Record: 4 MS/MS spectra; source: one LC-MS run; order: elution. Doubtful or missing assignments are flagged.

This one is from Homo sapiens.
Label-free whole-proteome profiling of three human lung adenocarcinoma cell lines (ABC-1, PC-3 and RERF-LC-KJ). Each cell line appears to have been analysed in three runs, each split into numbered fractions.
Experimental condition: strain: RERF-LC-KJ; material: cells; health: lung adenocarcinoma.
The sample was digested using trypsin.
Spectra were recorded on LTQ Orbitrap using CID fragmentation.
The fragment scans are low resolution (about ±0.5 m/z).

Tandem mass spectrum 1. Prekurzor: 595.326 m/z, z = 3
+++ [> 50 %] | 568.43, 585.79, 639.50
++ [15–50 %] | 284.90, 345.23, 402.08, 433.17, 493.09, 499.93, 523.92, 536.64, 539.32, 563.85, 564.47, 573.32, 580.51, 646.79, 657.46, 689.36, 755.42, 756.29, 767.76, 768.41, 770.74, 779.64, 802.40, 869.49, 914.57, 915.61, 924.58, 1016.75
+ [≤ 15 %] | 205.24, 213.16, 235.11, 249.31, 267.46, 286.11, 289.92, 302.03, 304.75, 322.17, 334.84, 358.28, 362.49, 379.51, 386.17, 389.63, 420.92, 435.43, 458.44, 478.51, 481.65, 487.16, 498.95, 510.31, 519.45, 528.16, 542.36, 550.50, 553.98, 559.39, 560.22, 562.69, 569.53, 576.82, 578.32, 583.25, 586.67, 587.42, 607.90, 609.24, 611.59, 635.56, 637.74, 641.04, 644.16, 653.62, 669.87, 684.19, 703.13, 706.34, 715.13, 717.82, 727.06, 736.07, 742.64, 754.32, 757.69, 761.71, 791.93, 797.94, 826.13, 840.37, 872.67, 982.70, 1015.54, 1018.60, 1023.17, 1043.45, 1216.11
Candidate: no peptide assigned

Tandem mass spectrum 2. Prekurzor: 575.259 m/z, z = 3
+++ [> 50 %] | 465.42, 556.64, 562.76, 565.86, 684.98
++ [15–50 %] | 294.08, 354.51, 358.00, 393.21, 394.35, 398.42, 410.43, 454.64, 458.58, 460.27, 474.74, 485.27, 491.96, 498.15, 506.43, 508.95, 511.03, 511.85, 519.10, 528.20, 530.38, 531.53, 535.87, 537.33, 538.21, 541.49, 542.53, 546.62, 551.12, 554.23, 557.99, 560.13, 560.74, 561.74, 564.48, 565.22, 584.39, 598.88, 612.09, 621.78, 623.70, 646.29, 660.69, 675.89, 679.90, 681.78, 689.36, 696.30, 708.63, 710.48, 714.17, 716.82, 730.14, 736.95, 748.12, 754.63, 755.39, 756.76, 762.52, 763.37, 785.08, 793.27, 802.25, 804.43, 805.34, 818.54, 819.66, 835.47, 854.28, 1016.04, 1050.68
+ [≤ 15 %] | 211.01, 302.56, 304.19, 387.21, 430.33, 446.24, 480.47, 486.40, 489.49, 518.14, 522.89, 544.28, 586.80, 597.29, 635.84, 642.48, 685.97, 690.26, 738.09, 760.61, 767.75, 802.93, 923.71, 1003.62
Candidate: no reliable match

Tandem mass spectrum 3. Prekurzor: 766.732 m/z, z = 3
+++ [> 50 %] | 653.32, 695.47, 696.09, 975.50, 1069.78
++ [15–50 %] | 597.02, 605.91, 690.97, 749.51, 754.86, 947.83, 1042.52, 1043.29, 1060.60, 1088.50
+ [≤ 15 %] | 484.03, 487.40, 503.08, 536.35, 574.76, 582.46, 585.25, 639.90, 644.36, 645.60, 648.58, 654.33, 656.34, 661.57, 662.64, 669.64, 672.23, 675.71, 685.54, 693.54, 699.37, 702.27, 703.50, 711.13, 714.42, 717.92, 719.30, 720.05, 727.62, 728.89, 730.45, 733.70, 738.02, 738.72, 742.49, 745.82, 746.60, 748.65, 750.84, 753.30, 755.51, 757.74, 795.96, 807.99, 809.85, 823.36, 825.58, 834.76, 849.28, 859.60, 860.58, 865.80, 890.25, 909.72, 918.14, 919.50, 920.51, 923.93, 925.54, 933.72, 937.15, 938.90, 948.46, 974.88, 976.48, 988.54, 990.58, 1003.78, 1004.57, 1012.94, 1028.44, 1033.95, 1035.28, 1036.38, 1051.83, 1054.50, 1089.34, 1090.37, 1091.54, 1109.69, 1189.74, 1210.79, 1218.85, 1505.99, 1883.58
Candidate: unknown

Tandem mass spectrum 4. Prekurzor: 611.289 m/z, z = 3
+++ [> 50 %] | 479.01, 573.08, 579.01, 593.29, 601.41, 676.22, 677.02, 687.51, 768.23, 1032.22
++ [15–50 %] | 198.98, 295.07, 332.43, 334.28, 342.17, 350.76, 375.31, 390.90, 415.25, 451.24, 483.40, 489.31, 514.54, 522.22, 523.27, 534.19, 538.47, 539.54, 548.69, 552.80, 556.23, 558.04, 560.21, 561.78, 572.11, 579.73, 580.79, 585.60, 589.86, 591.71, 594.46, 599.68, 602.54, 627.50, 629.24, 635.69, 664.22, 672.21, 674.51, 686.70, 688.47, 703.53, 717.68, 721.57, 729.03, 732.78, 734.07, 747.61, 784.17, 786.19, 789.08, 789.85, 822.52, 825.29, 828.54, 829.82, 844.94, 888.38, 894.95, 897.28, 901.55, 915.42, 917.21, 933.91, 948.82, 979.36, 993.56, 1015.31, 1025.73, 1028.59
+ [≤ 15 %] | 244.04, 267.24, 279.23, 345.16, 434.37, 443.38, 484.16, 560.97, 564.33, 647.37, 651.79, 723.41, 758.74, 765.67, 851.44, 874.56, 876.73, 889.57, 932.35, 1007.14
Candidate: RGGGGGDAGGSGDAGGAGGRAGR via the M+2 peak
Confidence: 98%
Theoretical neutral mass: 1828.8273 Da
What each peak is:
  686.70 b19^2+
  758.74 y9
  829.82 y10